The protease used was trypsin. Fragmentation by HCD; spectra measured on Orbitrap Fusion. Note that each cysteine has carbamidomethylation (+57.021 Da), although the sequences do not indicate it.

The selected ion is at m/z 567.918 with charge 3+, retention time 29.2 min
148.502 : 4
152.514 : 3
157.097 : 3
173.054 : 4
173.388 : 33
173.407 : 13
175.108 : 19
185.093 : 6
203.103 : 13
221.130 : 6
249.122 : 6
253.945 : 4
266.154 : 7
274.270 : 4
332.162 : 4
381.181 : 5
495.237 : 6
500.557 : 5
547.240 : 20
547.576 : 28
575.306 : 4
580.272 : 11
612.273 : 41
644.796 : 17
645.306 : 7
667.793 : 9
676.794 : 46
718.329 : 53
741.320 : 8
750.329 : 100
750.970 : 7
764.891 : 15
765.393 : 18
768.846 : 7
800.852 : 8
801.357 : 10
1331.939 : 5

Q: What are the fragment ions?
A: y4^2 at 266.154; y6^2 at 381.181; y8^2 at 495.237; y10^2 at 612.273; y11^2 at 676.794; y12^2 at 750.329; y12^3 at 500.557; y13^2 at 800.852; b2 at 203.103; y10-CH4SO^2 at 580.272; y11-CH4SO^2 at 644.796; y11-H2O^2 at 667.793; y12-CH4SO^2 at 718.329; y12-H2O^2 at 741.320; b2-H2O at 185.093; b3-H2O at 332.162; a2 at 175.108; int TF-CO at 221.130; int TF at 249.122; y13^2 isotope at 801.357

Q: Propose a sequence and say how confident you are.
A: TTFESM(ox)LDDDARER - 0.99